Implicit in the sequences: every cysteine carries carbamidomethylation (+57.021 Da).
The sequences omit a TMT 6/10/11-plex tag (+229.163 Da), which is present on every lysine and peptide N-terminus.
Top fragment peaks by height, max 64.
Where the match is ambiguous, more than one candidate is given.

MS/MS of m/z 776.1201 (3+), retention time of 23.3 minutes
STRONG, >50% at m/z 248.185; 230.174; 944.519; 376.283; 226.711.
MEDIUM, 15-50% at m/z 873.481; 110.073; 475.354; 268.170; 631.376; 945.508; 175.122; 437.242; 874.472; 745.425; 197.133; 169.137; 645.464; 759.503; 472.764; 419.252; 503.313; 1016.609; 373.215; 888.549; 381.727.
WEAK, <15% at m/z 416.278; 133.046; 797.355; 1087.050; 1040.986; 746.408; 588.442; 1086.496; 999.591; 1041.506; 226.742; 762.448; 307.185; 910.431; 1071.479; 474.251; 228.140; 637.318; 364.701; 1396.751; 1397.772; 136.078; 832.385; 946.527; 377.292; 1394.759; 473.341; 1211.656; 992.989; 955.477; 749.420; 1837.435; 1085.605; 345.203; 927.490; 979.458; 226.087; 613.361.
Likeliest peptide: VSQNSQAPVAVQENGLVK [90%] or VSQSNQAPVAVQENGLVK [10%]
The peaks leave doubt about the order of one residue pair.
Modified residues: only the fixed ones | Elemental formula: C95[13C]8H174N26[15N]2O32 | Calculated monoisotopic mass: 2325.3058 Da | Precursor error: +14.0 ppm | Share of listed intensity explained: 43% | Source protein: Malate dehydrogenase [NADP], chloroplastic (At5g58330, Q8H1E2) | Residues the ladder does not order: V1-S2, Q3-S5, P8-V11
Peak labels under the best match: 230.17 is cleaved tag; 268.17 is int. APV; 376.28 is y1; 377.29 is y1 isotope; 416.28 is b2; 475.35 is y2; 588.44 is y3; 645.46 is y4; 745.43 is b5; 759.50 is y5; 873.48 is b6; 874.47 is b6 isotope; 888.55 is y6; 927.49 is b7-NH3; 944.52 is b7; 945.51 is b7 isotope; 946.53 is b7 2nd isotope; 999.59 is y7-NH3; 1016.61 is y7

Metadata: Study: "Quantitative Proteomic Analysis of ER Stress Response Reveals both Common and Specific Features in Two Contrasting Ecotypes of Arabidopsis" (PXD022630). This one is from Arabidopsis thaliana. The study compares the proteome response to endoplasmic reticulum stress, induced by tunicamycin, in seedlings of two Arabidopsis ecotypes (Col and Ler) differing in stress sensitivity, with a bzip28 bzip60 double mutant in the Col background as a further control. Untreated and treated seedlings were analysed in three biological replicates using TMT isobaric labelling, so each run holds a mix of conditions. Experimental condition: material: whole seedlings. The peptides come from proteins digested with trypsin. Fragmentation was carried out by HCD, with Q Exactive as the instrument.